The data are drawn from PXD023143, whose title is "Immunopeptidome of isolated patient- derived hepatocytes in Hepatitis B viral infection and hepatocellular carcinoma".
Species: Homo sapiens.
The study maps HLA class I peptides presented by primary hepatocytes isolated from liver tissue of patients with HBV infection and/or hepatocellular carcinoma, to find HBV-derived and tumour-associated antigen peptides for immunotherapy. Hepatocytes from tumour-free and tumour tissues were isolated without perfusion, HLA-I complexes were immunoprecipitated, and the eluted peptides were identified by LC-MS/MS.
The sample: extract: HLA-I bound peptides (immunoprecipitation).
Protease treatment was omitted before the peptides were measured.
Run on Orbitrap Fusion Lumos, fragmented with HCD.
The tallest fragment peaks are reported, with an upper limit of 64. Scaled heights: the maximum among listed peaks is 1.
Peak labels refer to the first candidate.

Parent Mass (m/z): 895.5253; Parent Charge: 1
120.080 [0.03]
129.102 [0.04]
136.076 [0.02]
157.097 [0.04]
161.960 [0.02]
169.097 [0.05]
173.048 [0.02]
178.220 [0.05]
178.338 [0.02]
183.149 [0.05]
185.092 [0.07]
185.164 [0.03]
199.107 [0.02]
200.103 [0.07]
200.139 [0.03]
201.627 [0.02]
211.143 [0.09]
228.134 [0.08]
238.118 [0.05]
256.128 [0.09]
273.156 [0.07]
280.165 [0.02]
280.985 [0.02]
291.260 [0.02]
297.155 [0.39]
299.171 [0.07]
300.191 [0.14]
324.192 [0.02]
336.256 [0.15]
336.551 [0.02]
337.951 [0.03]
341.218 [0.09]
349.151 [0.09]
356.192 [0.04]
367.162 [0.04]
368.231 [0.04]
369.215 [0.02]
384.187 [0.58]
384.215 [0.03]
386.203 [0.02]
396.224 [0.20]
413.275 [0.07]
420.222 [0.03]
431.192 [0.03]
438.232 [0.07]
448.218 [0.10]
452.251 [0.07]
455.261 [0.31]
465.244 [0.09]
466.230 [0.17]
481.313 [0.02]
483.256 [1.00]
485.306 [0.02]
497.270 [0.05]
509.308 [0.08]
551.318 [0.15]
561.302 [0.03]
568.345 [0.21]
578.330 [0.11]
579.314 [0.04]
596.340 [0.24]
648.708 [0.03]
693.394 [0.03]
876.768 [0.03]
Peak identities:
ion	m/z
a2	157.097
internal PA	169.097
internal IP-CO	183.149
b2	185.092
internal AQ	200.103
internal IP	211.143
a3	228.134
b3	256.128
internal PAQ	297.155
internal AQV	299.171
y3	300.191
internal QVI	341.218
a4	356.192
b4-NH3	367.162
b4	384.187
internal PAQV	396.224
y4	413.275
a5	455.261
b5-H2O	465.244
b5-NH3	466.230
b5	483.256
internal PAQVI	509.308
a6	568.345
b6-H2O	578.330
b6-NH3	579.314
b6	596.340
b7	693.394
Candidates:
#1 SPAQVIPLA, 99%
Elemental formula: C41H70N10O12; Monoisotopic mass: 894.5175 Da; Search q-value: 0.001; Protein match: Mediator of RNA polymerase II transcription subunit 6 (MED6, O75586); Precursor neutral mass: 894.518 Da; Stretches of unproven order: S1-P2, L8-A9